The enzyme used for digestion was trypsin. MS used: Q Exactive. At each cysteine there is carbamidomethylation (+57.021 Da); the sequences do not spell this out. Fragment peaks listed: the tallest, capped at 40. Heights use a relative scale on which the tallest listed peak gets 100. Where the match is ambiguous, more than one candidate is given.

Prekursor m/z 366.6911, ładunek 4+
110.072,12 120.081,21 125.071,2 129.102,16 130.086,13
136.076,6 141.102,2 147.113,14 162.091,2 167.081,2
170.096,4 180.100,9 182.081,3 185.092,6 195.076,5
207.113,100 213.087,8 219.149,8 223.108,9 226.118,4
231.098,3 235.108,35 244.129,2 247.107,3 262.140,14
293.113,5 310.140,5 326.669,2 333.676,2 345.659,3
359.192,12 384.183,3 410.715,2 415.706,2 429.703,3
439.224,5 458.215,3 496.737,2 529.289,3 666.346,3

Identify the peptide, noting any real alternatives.
DPNHFRPAGLPDK
Conf.: confident

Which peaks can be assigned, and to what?
- 120.081: immonium F
- 129.102: y1-H2O
- 147.113: y1
- 262.140: y2
- 130.086: y1-NH3
- 110.072: immonium H
- 359.192: y3
- 180.100: y3 2+
- 213.087: b2
- 185.092: a2
- 195.076: b2-H2O
- 226.118: internal PAG
- 666.346: y12-NH3 2+
- 384.183: b6 2+
- 244.129: y2-H2O
- 496.737: b9 2+